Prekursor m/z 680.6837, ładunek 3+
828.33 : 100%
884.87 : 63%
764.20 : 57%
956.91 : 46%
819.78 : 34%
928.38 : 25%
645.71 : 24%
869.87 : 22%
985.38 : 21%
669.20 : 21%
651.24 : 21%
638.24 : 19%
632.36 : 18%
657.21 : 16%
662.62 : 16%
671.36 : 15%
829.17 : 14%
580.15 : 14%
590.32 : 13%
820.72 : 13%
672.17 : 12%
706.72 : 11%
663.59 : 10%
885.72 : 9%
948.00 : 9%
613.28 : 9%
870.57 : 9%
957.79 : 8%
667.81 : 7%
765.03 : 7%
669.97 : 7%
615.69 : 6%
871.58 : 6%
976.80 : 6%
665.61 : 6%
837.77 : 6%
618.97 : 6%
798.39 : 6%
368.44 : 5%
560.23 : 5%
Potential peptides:
1. AGGSLQDSFLDEGFILDKK: 0.99
PTMs: none; Calculated mass: 2039.0211 Da; Error: +4.0 ppm; Explained intensity: 51%
Annotated peaks: 706.72: y12^2+; 764.20: y13^2+; 828.33: y14^2+; 884.87: y15^2+; 590.32: y15^3+; 928.38: y16^2+; 956.91: y17^2+; 638.24: y17^3+; 985.38: y18^2+; 657.21: y18^3+

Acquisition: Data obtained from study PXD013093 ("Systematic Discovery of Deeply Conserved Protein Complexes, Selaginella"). Source species: Selaginella moellendorffii. Sample details: run type: fraction series; material: green tissue; extract: native protein extract, size exclusion chromatography; fraction: SEC fraction 04. Digestion: trypsin. The spectra were recorded on Orbitrap Fusion Lumos. Fragment m/z values are accurate only to about 0.5.